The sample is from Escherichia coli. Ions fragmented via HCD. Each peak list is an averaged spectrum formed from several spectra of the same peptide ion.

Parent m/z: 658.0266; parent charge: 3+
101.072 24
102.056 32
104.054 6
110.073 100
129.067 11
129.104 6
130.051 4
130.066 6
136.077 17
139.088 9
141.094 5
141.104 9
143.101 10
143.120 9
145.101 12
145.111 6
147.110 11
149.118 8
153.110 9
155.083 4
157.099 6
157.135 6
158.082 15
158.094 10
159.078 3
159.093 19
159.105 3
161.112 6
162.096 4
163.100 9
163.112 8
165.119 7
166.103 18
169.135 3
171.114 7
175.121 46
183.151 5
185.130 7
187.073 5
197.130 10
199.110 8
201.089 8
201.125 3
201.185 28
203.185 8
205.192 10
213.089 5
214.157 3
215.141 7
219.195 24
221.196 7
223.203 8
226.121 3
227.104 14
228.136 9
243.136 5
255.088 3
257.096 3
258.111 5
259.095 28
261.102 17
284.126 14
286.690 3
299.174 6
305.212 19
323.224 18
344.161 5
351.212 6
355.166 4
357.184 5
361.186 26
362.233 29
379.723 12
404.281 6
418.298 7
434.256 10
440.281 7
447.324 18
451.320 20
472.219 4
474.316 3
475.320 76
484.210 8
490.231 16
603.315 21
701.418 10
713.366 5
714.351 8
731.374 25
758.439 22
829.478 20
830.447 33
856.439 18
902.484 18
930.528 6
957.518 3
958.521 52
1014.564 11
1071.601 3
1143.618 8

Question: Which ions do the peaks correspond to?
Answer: 175.121 y(1) | 361.186 y(3) | 490.231 y(4) | 603.315 y(5) | 731.374 y(6) | 830.447 y(7) | 1014.564 y(9) | 1143.618 y(10) | 362.233 b(1) | 475.320 b(2) | 701.418 b(4) | 758.439 b(5) | 829.478 b(6) | 958.521 b(7) | 1071.601 b(8) | 158.094 y(1)-NH3 | 344.161 y(3)-NH3 | 472.219 y(4)-H2O | 713.366 y(6)-H2O | 714.351 y(6)-NH3 | 357.184 y(6)-H2O++ | 447.324 a(2) | 930.528 a(7) | 258.111 internal EGA | 284.126 internal PEG | 299.174 internal AVQ | 355.166 internal PEGA | 484.210 internal PEGAE | 101.072 imm. Q | 102.056 imm. E | 305.212 intact tag

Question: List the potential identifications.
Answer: (itraq8)-GLPEGAEIAVQLEGER (confidence 0.99)

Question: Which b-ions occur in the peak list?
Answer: b1, b2, b4, b5, b6, b7 and b8.

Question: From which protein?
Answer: Beta sliding clamp (dnaN, P0A988), residues 81 to 96.

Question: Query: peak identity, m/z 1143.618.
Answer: The identity of the m/z 1143.618 peak is y(10): the last 10 residues (EIAVQLEGER), charge 1+.

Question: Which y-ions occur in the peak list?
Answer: y1, y3, y4, y5, y6, y7, y9 and y10.